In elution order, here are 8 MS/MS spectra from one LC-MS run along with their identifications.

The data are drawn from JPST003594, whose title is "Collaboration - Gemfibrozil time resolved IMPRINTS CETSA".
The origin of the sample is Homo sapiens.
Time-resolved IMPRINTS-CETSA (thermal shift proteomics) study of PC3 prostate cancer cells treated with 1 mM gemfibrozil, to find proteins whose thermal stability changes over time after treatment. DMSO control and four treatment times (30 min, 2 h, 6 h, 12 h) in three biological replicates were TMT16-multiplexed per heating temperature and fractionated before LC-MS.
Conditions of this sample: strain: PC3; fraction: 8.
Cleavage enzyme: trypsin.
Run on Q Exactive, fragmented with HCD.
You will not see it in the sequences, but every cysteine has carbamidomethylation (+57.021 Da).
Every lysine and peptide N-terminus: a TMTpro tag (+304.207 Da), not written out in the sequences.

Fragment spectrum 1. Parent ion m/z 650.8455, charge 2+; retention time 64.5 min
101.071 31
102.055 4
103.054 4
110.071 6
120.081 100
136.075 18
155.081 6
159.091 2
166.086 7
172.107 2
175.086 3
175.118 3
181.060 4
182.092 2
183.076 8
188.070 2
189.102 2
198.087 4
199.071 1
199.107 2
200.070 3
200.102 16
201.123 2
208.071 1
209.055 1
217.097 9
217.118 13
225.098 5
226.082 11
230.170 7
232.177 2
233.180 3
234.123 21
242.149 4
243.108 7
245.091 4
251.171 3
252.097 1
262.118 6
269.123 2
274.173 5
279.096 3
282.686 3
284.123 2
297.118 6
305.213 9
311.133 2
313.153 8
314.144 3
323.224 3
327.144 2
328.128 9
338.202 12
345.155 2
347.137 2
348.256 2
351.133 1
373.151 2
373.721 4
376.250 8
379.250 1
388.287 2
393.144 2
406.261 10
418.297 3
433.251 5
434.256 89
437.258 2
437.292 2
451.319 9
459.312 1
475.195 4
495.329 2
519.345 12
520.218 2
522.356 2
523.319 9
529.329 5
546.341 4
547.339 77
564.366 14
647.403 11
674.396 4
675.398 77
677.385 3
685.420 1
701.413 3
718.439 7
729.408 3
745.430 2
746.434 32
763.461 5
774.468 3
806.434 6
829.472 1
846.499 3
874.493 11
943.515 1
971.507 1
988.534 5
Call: EIQAQNFF
ID confidence: 0.99
Formula: C54[13C]7H90N12[15N]2O17 | Peptide ends: one end was not made by the enzyme
Assignments:
  101.07 imm Q
  102.06 imm E
  120.08 imm F
  166.09 y1
  172.11 QA-CO internal
  200.10 QA internal
  234.12 NF-CO internal
  242.15 IQ internal
  243.11 QN internal
  262.12 NF internal
  305.21 tag ion
  313.15 y2
  314.14 AQN internal
  406.26 a1
  434.26 b1
  519.35 a2
  529.33 b2-H2O
  547.34 b2
  647.40 a3
  675.40 b3
  718.44 a4
  729.41 b4-NH3
  746.43 b4
  846.50 a5
  874.49 b5
  971.51 b6-NH3
  988.53 b6

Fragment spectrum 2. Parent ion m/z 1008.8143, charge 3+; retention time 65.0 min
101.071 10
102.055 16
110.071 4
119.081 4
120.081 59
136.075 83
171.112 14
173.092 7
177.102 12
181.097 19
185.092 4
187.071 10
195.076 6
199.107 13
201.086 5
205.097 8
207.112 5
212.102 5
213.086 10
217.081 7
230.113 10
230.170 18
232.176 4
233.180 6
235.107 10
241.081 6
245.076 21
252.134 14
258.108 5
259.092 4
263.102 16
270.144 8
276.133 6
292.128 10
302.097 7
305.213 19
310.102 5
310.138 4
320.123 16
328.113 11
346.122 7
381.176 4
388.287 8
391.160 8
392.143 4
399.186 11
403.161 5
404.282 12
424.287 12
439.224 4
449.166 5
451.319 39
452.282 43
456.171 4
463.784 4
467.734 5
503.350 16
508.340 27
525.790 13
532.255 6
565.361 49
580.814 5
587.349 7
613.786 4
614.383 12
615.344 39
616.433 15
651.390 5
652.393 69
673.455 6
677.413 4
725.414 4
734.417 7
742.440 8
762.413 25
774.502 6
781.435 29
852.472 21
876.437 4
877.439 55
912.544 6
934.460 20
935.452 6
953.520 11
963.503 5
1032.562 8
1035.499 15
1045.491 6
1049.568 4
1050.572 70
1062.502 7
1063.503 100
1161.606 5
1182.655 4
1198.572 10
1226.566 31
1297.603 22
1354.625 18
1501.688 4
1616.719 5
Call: FYFN[+0.9840]GEYAGFDETQPTAESGGK
ID confidence: 0.99
Formula: C125[13C]14H196N26[15N]4O45
Assignments:
  101.07 imm Q
  102.06 imm E
  120.08 imm F
  136.08 imm Y
  171.11 PT-CO internal
  173.09 TA internal
  177.10 GF-CO internal
  181.10 PT-H2O internal
  187.07 GE internal
  199.11 PT internal
  201.09 AE internal
  205.10 GF internal
  207.11 YA-CO internal
  212.10 TQ-H2O internal
  217.08 ES internal
  230.11 TQ internal
  235.11 YA internal
  245.08 DE internal
  252.13 PTA-H2O internal
  263.10 FN[+0.9840] internal
  270.14 PTA internal
  276.13 AGF internal
  292.13 YAG internal
  302.10 N[+0.9840]GE internal
  305.21 tag ion
  320.12 FN[+0.9840]G internal
  328.11 DET-H2O internal
  346.12 DET internal
  391.16 AGFD internal
  392.14 FDE internal
  399.19 PTAE internal
  424.29 a1
  449.17 FN[+0.9840]GE internal
  451.32 y1
  452.28 b1
  508.34 y2
  525.79 y8++
  565.36 y3
  580.81 y9-H2O++
  587.35 a2
  615.34 b2
  652.39 y4
  734.42 a3
  762.41 b3
  781.44 y5
  852.47 y6
  877.44 b4
  934.46 b5
  953.52 y7
  1032.56 y8-H2O
  1045.49 b6-H2O
  1050.57 y8
  1063.50 b6
  1161.61 y9-NH3
  1198.57 a7
  1226.57 b7
  1297.60 b8
  1354.63 b9
  1501.69 b10
  1616.72 b11

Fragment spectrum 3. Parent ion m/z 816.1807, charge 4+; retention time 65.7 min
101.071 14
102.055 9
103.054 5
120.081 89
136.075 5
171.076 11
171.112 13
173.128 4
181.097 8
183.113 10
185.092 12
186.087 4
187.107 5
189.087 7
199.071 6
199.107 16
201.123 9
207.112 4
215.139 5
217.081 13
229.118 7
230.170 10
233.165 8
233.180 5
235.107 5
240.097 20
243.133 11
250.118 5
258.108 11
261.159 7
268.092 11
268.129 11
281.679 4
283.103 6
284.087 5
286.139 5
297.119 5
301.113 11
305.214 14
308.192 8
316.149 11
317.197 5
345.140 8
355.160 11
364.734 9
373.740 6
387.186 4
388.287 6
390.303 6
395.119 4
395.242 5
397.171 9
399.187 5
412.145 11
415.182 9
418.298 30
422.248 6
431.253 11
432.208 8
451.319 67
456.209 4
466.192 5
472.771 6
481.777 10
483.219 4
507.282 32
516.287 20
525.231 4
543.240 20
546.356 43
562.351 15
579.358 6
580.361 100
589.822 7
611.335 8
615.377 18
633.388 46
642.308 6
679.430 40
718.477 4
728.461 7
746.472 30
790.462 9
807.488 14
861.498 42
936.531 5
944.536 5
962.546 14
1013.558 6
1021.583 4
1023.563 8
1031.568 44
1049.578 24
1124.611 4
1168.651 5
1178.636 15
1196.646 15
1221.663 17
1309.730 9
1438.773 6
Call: LQSLDTSFLEQGDVTTPTSEQVEK via the M+1 peak
ID confidence: 0.98
Formula: C129[13C]14H232N30[15N]4O51
Assignments:
  101.07 imm Q
  102.06 imm E
  120.08 imm F
  171.08 TS-H2O internal
  171.11 TP-CO internal
  173.13 SL-CO internal
  181.10 TP-H2O internal
  183.11 SL-H2O internal
  186.09 QG internal
  189.09 TS internal
  199.07 DT-H2O internal
  199.11 TP internal
  201.12 SL internal
  207.11 SF-CO internal
  215.14 LE-CO internal
  217.08 DT internal
  229.12 LD internal
  233.17 FL-CO internal
  235.11 SF internal
  240.10 EQ-H2O internal
  243.13 LE internal
  258.11 EQ internal
  261.16 FL internal
  268.13 PTS-H2O internal
  281.68 y2-H2O++
  286.14 PTS internal
  301.11 QGD internal
  305.21 tag ion
  316.15 SLD internal
  345.14 SEQ internal
  387.19 TPTS internal
  390.30 a1
  395.24 y4-H2O++
  415.18 PTSE internal
  418.30 b1
  451.32 y1
  543.24 PTSEQ internal
  546.36 b2
  562.35 y2-H2O
  580.36 y2
  611.34 y8++
  615.38 b3-H2O
  633.39 b3
  642.31 PTSEQV internal
  679.43 y3
  718.48 a4
  728.46 b4-H2O
  746.47 b4
  790.46 y4-NH3
  807.49 y4
  861.50 b5
  936.53 y5
  944.54 b6-H2O
  962.55 b6
  1021.58 a7
  1023.56 y6
  1031.57 b7-H2O
  1049.58 b7
  1124.61 y7
  1168.65 a8
  1178.64 b8-H2O
  1196.65 b8
  1221.66 y8
  1309.73 b9
  1438.77 b10

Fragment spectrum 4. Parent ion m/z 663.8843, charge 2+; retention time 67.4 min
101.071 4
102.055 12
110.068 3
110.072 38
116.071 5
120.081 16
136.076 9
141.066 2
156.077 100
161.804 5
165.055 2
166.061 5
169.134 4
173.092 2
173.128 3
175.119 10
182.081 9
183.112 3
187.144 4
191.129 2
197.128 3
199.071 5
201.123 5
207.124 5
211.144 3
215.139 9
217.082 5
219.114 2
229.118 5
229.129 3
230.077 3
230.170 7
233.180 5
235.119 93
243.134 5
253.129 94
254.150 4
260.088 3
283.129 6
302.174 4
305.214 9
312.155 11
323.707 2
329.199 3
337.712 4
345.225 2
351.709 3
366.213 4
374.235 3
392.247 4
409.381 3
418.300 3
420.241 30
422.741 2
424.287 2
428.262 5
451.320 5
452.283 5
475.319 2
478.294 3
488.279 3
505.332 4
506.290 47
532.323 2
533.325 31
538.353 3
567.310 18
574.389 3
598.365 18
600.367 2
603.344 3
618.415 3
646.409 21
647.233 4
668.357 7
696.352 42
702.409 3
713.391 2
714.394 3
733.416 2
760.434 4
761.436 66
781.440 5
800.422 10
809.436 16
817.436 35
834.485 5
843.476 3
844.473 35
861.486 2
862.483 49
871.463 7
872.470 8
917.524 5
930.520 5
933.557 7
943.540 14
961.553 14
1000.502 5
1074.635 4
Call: DLLDTVLPH
ID confidence: 0.99
Formula: C54[13C]7H100N12[15N]2O18 | Peptide ends: one end was not made by the enzyme
Assignments:
  110.07 imm H
  156.08 y1
  173.13 TV-CO internal
  183.11 TV-H2O internal
  199.07 DT-H2O internal
  201.12 TV internal
  211.14 LP internal
  217.08 DT internal
  229.12 LD internal
  235.12 y2-H2O
  253.13 y2
  305.21 tag ion
  366.21 y3
  392.25 a1
  420.24 b1
  505.33 a2
  533.33 b2
  618.42 a3
  646.41 b3
  761.44 b4
  834.49 a5
  844.47 b5-H2O
  862.48 b5
  933.56 a6
  943.54 b6-H2O
  961.55 b6
  1074.64 b7

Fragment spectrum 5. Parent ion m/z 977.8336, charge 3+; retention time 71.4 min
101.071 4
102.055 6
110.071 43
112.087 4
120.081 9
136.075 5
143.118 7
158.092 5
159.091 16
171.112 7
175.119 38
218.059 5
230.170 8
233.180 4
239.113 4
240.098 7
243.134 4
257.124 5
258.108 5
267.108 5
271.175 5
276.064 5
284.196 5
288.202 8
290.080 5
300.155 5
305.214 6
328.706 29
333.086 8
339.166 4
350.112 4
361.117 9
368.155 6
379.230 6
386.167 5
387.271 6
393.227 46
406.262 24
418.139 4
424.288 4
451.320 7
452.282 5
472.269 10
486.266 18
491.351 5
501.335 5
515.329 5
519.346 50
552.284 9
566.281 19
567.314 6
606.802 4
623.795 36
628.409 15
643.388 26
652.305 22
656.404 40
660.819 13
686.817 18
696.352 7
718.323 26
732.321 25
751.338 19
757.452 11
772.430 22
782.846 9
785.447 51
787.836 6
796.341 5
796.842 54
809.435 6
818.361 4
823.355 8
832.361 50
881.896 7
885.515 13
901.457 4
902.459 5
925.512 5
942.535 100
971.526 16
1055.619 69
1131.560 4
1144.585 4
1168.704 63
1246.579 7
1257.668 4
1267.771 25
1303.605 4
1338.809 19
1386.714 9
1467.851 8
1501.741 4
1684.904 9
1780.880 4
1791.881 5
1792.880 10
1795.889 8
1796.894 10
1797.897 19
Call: TLHEWCDGCEAVLLGIEQQVLR via the M+1 peak
ID confidence: 0.99
Formula: C121[13C]7H205N33[15N]2O39S2
Assignments:
  101.07 imm Q
  102.06 imm E
  110.07 imm H
  112.09 imm R-NH3
  143.12 AV-CO internal
  158.09 y1-NH3
  159.09 imm W
  171.11 AV internal
  175.12 y1
  218.06 GC internal
  239.11 HE-CO internal
  240.10 EQ-H2O internal
  243.13 IE internal
  257.12 QQ internal
  258.11 EQ internal
  267.11 HE internal
  271.18 y2-NH3
  276.06 CD internal
  284.20 AVL internal
  288.20 y2
  290.08 CE internal
  300.16 EAV internal
  305.21 tag ion
  328.71 b3++
  333.09 CDG internal
  361.12 CEA internal
  368.16 EQQ-H2O internal
  386.17 EQQ internal
  387.27 y3
  393.23 b4++
  406.26 b1
  418.14 GCEA internal
  486.27 b5++
  491.35 a2
  501.34 b2-H2O
  515.33 y4
  519.35 b2
  566.28 b6++
  623.80 b7++
  628.41 a3
  643.39 y5
  652.31 b8++
  656.40 b3
  732.32 b9++
  757.45 a4
  772.43 y6
  785.45 b4
  787.84 b10-H2O++
  796.84 b10++
  823.36 b11-H2O++
  832.36 b11++
  881.90 b12++
  885.52 y7
  925.51 y8-NH3
  942.54 y8
  971.53 b5
  1055.62 y9
  1131.56 b6
  1168.70 y10
  1246.58 b7
  1267.77 y11
  1303.61 b8
  1338.81 y12
  1467.85 y13
  1684.90 y15

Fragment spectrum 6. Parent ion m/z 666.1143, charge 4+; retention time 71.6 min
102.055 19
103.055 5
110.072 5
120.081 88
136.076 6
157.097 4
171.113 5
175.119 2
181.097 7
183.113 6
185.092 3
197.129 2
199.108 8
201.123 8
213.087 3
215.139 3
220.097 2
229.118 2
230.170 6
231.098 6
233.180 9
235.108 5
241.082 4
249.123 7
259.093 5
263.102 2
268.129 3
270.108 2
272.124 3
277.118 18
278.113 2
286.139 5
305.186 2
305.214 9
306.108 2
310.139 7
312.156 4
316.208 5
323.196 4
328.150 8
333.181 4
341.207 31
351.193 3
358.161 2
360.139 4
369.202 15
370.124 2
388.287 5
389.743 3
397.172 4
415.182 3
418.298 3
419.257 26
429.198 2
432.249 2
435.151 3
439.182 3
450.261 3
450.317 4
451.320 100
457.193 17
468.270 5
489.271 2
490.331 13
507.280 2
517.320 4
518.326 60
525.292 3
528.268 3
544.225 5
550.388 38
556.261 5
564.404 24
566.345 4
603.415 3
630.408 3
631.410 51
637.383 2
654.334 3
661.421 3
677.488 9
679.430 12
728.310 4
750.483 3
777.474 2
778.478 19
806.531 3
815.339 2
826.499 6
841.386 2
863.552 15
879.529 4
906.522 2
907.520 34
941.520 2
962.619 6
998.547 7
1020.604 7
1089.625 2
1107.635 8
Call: NVIFEISPTEEVGDFEVK via the M+1 peak
ID confidence: 0.99
Formula: C109[13C]14H192N22[15N]4O38
Assignments:
  102.06 imm E
  120.08 imm F
  157.10 VG internal
  171.11 PT-CO internal
  181.10 PT-H2O internal
  183.11 IS-H2O internal
  185.09 SP internal
  199.11 PT internal
  201.12 IS internal
  213.09 TE-H2O internal
  229.12 EV internal
  231.10 TE internal
  235.11 DF-CO internal
  241.08 EE-H2O internal
  249.12 FE-CO internal
  259.09 EE internal
  263.10 DF internal
  268.13 SPT-H2O internal
  272.12 VGD internal
  277.12 FE internal
  286.14 SPT internal
  305.21 tag ion
  310.14 PTE-H2O internal
  328.15 PTE internal
  358.16 EEV internal
  360.14 TEE internal
  415.18 SPTE internal
  419.26 b1
  451.32 y1
  457.19 PTEE internal
  489.27 VIFE internal
  490.33 a2
  518.33 b2
  550.39 y2
  556.26 PTEEV internal
  603.42 a3
  631.41 b3
  661.42 y3-H2O
  679.43 y3
  750.48 a4
  778.48 b4
  826.50 y4
  879.53 a5
  907.52 b5
  941.52 y5
  998.55 y6
  1020.60 b6
  1089.63 b7-H2O
  1107.64 b7

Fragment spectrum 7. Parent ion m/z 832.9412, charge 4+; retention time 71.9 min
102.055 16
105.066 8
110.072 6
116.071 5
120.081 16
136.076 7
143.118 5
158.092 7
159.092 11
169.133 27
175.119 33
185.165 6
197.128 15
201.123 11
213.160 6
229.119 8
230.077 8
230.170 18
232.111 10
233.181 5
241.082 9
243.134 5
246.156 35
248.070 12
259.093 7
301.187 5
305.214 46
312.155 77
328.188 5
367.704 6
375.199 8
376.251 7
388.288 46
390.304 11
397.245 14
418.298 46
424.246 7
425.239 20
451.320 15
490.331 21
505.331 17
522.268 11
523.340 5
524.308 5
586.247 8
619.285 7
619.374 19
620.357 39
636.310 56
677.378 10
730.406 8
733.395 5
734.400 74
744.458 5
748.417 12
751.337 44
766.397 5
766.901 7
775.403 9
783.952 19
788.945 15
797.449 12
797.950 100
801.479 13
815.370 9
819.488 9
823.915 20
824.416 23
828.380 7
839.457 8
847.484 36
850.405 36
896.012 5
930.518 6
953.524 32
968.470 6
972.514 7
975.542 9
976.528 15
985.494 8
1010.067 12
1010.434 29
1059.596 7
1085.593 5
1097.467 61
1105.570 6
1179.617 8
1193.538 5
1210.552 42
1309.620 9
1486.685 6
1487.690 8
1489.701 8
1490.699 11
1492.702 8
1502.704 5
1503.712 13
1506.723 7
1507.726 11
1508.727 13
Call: ISN[+0.9840]GGLEEGKPVDLVLSCVDNFEAR via the M+1 peak
ID confidence: 0.90
Formula: C132[13C]14H237N33[15N]4O48S
Assignments:
  102.06 imm E
  120.08 imm F
  158.09 y1-NH3
  169.13 PV-CO internal
  175.12 y1
  185.17 LV-CO internal
  197.13 PV internal
  201.12 LS internal
  213.16 LV internal
  229.12 DL internal
  230.08 DN internal
  241.08 EE-H2O internal
  243.13 LE internal
  246.16 y2
  248.07 SC internal
  259.09 EE internal
  305.21 tag ion
  312.16 PVD internal
  328.19 VDL internal
  375.20 y3
  390.30 a1
  418.30 b1
  425.24 PVDL internal
  490.33 GK internal
  505.33 b2
  522.27 y4
  524.31 PVDLV internal
  619.29 y5-NH3
  619.37 EGK internal
  620.36 b3
  636.31 y5
  677.38 b4
  734.40 b5
  744.46 KPVD internal
  748.42 EEGK internal
  751.34 y6
  788.95 b10-H2O++
  797.95 b10++
  819.49 a6
  847.48 b6
  850.41 y7
  896.01 b12++
  953.52 b13++
  976.53 b7
  1010.07 b14++
  1010.43 y8
  1059.60 b15++
  1097.47 y9
  1105.57 b8
  1210.55 y10
  1309.62 y11

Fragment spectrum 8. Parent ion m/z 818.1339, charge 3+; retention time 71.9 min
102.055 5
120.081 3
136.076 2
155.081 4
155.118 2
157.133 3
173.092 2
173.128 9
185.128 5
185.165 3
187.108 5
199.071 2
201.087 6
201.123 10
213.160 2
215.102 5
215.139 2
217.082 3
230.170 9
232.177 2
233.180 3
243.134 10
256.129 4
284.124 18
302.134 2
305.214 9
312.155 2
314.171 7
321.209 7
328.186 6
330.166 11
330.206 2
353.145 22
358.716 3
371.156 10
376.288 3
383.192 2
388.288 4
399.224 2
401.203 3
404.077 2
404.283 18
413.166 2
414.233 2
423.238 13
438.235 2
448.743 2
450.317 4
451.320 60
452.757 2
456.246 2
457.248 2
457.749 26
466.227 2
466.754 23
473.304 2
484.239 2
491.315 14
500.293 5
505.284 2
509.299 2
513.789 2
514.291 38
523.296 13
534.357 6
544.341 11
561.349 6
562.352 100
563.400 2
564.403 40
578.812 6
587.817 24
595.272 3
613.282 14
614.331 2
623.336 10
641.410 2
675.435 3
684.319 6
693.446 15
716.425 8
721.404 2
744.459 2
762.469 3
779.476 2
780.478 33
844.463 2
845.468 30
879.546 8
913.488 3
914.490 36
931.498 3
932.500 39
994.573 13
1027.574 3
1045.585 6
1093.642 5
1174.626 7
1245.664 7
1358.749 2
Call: VSAPGESIEALVDVSELK via the M+1 peak
ID confidence: 0.99
Formula: C96[13C]14H185N21[15N]4O36
Assignments:
  102.06 imm E
  155.08 PG internal
  157.13 AL-CO internal
  173.09 EA-CO internal
  173.13 SI-CO internal
  185.13 AL internal
  185.17 LV-CO internal
  187.11 VS internal
  199.07 ES-H2O internal
  201.09 EA internal
  201.12 SI internal
  213.16 LV internal
  215.10 VD internal
  215.14 IE-CO internal
  217.08 ES internal
  243.13 IE internal
  256.13 SAP internal
  284.12 PGE internal
  302.13 DVS internal
  305.21 tag ion
  312.16 ESI-H2O internal
  314.17 IEA internal
  328.19 LVD internal
  330.17 ESI internal
  371.16 PGES internal
  376.29 a1
  399.22 ALVD internal
  401.20 SIEA internal
  404.28 b1
  451.32 y1
  473.30 b2-H2O
  484.24 PGESI internal
  491.32 b2
  534.36 a3
  544.34 b3-H2O
  562.35 b3
  564.40 y2
  613.28 PGESIE internal
  675.44 y3-H2O
  693.45 y3
  716.43 b5
  762.47 y4-H2O
  780.48 y4
  845.47 b6
  879.55 y5
  914.49 b7-H2O
  932.50 b7
  994.57 y6
  1027.57 b8-H2O
  1045.59 b8
  1093.64 y7
  1174.63 b9
  1245.66 b10
  1358.75 b11